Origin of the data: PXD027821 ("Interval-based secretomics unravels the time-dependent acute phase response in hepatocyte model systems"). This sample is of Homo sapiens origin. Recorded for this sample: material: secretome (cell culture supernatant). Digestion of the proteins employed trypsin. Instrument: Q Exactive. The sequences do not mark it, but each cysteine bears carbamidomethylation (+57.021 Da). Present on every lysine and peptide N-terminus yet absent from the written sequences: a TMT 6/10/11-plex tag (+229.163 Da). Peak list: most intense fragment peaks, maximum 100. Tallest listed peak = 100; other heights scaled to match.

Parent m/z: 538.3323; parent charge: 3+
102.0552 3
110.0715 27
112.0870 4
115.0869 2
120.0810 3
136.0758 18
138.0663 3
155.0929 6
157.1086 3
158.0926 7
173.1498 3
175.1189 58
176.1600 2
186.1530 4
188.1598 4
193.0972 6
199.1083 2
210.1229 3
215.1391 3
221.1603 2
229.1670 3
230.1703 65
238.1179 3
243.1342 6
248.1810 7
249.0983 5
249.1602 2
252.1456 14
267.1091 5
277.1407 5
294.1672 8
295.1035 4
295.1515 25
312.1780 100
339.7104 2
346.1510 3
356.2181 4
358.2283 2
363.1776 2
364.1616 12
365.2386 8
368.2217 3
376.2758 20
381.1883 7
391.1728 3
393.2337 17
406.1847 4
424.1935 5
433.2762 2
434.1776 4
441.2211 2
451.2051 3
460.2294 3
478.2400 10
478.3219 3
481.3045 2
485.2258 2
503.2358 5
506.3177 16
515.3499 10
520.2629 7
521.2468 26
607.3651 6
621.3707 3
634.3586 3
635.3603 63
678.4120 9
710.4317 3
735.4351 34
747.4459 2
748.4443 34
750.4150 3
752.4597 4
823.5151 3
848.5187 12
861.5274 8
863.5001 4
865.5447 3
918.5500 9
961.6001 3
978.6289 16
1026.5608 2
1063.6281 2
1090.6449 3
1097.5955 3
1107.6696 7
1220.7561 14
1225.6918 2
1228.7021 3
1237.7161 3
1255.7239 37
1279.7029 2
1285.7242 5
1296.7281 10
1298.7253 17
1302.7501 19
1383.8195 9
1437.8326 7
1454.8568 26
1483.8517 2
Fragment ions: 376.2758 (y1 +K), 752.4597 (y4 +GYR), 865.5447 (y5 +L), 433.2762 (y5++), 978.6289 (y6 +L), 1107.6696 (y7 +E), 1220.7561 (y8 +L), 393.2337 (b1 +Y), 506.3177 (b2 +L), 635.3603 (b3 +E), 748.4443 (b4 +L), 861.5274 (b5 +L), 918.5500 (b6 +G), 1237.7161 (b8 +YR), 515.3499 (y2-NH3), 678.4120 (y3-NH3), 339.7104 (y3-NH3++), 735.4351 (y4-NH3), 368.2217 (y4-NH3++), 848.5187 (y5-NH3), 961.6001 (y6-NH3), 481.3045 (y6-NH3++), 1090.6449 (y7-NH3), 365.2386 (a1), 478.3219 (a2), 607.3651 (a3), 356.2181 (internal LEL), 102.0552 (immonium E), 112.0870 (immonium R-NH3), 136.0758 (immonium Y), 230.1703 (intact tag)
Peptide: YLELLGYRK, 99%
Molecular formula: C71[13C]8H127N15[15N]2O18; Calculated monoisotopic mass: 1611.9754 Da; Precursor mass error: -0.2 ppm; Matched intensity: 41%; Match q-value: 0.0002; From protein: Protein transport protein Sec31A (SEC31A, O94979); Protein positions: 489-497; Measured neutral mass: 1611.975 Da; Residues whose order the peaks leave open: Y7-R8